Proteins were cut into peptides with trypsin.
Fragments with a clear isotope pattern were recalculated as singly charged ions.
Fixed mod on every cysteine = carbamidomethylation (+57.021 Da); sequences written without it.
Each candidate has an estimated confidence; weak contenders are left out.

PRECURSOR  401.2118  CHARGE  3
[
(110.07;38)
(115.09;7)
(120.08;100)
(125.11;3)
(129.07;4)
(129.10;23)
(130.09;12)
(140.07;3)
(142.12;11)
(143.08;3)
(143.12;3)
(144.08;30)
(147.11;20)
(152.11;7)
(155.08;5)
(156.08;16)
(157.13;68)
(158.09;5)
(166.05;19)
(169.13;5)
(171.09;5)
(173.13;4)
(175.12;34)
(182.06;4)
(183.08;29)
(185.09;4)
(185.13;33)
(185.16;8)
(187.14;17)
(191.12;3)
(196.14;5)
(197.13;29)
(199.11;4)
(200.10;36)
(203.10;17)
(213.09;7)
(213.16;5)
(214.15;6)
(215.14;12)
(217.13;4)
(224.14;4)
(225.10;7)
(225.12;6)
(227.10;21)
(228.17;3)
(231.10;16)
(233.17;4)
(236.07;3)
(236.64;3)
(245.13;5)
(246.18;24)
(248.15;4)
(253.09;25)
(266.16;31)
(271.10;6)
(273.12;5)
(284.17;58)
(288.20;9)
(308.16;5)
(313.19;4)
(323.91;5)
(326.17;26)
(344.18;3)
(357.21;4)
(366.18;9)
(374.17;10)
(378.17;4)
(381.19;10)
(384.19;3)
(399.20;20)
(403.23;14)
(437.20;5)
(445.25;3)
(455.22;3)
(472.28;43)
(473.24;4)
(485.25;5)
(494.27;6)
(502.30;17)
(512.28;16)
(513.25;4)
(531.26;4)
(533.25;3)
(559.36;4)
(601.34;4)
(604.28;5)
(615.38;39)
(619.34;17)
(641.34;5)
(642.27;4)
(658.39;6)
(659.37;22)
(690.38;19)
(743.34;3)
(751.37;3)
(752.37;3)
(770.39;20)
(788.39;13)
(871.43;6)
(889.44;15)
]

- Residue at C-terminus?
  Lysine, i.e. K.

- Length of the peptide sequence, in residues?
  It has 10 residues.

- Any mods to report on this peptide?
  No, there is none to report.

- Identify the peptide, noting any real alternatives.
  * AQLTEFLDHK: confident, 99%

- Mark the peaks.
  147.11: y1 +K; 284.17: y2 +H; 399.20: y3 +D; 512.28: y4 +L; 788.39: y6 +EF; 889.44: y7 +T; 200.10: b2 +AQ; 313.19: b3 +L; 129.10: y1-H2O; 130.09: y1-NH3; 266.16: y2-H2O; 381.19: y3-H2O; 494.27: y4-H2O; 641.34: y5-H2O; 770.39: y6-H2O; 871.43: y7-H2O; 183.08: b2-NH3; 326.17: internal LTE-H2O; 344.18: internal LTE; 366.18: internal LDH; 378.17: internal TEF; 513.25: internal FLDH; 110.07: immonium H; 120.08: immonium F